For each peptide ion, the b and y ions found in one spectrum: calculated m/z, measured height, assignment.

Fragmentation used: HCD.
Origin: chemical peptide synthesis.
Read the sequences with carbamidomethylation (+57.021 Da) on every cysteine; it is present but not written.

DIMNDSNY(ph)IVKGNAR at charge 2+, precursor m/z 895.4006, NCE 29
175.119 120 y1
229.118 420 b2
246.156 70 y2
360.159 120 b3
360.199 70 y3
417.220 859 y4
474.202 40 b4
545.315 619 y5
557.774 50 y9^2
589.229 100 b5
601.290 370 y10^2
644.384 490 y6
658.803 300 y11^2
676.261 40 b6
715.825 559 y12^2
757.468 350 y7
772.826 210 b13^2
781.345 999 y13^2
837.887 280 y14^2
1000.498 200 y8
1033.333 190 b8
1114.541 190 y9
1146.417 100 b9
1201.573 450 y10
1316.599 270 y11
1430.642 280 y12
1544.645 50 b13
1561.683 100 y13

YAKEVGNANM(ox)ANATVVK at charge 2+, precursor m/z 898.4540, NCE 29
147.113 120 y1
235.108 80 b2
246.181 440 y2
345.250 140 y3
363.203 230 b3
446.297 140 y4
474.233 220 b9^2
492.245 819 b4
517.334 110 y5
591.314 599 b5
631.377 100 y6
648.335 130 b6
675.809 90 b13^2
702.414 130 y7
726.333 110 b14^2
762.378 80 b7
781.404 420 y15^2
816.922 150 y16^2
833.415 90 b8
849.450 120 y8
947.458 50 b9
963.493 250 y9
1034.530 180 y10
1148.573 170 y11
1165.531 50 b11
1205.594 999 y12
1304.663 519 y13
1350.611 100 b13
1433.705 340 y14
1550.727 110 b15
1561.800 60 y15
1649.795 90 b16

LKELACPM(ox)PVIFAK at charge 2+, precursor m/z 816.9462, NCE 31
147.113 350 y1
218.150 350 y2
242.186 529 b2
365.218 669 y3
371.229 759 b3
459.760 60 y8^2
478.302 360 y4
480.238 70 b8^2
484.313 170 b4
539.775 40 y9^2
555.350 380 b5
578.299 110 b10^2
634.841 40 b11^2
674.424 599 y6
715.381 480 b6
760.404 260 y13^2
812.433 50 b7
821.459 50 y7
918.512 999 y8
959.469 140 b8
1078.542 599 y9
1149.579 649 y10
1155.590 170 b10
1262.664 330 y11
1268.674 140 b11
1391.706 410 y12
1415.743 80 b12
1486.780 30 b13

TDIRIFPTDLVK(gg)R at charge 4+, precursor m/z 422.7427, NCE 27
175.119 160 y1
217.082 230 b2
243.637 50 b4^2
258.666 80 y3^2
300.179 40 b5^2
314.850 60 y7^3
315.208 90 y4^2
373.713 70 b6^2
417.257 999 y2
423.246 180 y6^2
471.772 480 y7^2
472.764 90 b8^2
486.267 220 b4
516.325 699 y3
530.277 70 b9^2
599.351 410 b5
629.409 280 y4
744.436 410 y5
746.420 689 b6
843.472 210 b7
845.484 300 y6
1059.547 320 b9

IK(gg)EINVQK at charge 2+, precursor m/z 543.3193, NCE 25
147.113 230 y1
275.171 140 y2
356.229 230 b2
356.703 20 b5^2
374.240 70 y3
406.237 60 b6^2
470.267 30 b7^2
485.272 150 b3
486.777 589 y7^2
488.283 160 y4
598.356 90 b4
601.367 200 y5
712.399 150 b5
730.409 999 y6
811.467 230 b6
939.526 210 b7
972.547 190 y7

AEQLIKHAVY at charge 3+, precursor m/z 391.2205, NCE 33
182.081 999 y1
201.087 410 b2
281.150 150 y2
329.146 250 b3
410.737 110 b7^2
442.230 90 b4
489.246 270 y4
617.341 270 y5
730.425 100 y6
820.468 80 b7
843.509 100 y7
891.505 60 b8

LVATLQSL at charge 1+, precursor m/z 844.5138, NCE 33
132.102 227 y1
213.160 939 b2
284.197 651 b3
347.193 545 y3
385.245 999 b4
460.277 121 y4
498.329 348 b5
626.387 76 b6
632.361 76 y6
713.419 91 b7